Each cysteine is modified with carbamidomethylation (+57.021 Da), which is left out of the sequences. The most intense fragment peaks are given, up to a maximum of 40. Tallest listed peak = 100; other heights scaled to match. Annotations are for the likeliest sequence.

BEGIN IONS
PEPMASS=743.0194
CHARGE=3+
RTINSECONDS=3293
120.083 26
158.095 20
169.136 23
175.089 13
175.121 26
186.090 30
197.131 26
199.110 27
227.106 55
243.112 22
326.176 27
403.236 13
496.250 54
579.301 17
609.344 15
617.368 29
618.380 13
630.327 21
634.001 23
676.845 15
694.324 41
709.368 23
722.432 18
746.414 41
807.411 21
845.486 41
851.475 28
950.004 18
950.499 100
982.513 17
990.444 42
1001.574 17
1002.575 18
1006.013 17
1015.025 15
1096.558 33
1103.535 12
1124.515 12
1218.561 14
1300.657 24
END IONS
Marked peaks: 120.08 is imm. F; 158.10 is y1-NH3; 175.12 is y1; 496.25 is y8-H2O²⁺; 579.30 is y5; 630.33 is y6-CH4SO; 694.32 is y6; 807.41 is y7; 990.44 is b9; 1103.54 is b10; 1124.52 is y9; 1218.56 is b11
Candidate: FFVDHSADAIDW[+15.9949]LDSM[+15.9949]GIR
P(correct): 40%
Precursor neutral mass: 2226.036 Da

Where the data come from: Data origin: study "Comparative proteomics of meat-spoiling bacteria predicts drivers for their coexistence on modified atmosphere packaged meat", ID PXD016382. Recorded for this sample: material: bacterial cells; medium: meat simulation medium; time: exponential growth phase. Protease: trypsin. The instrument in this experiment was Q Exactive HF-X; ions were fragmented by HCD.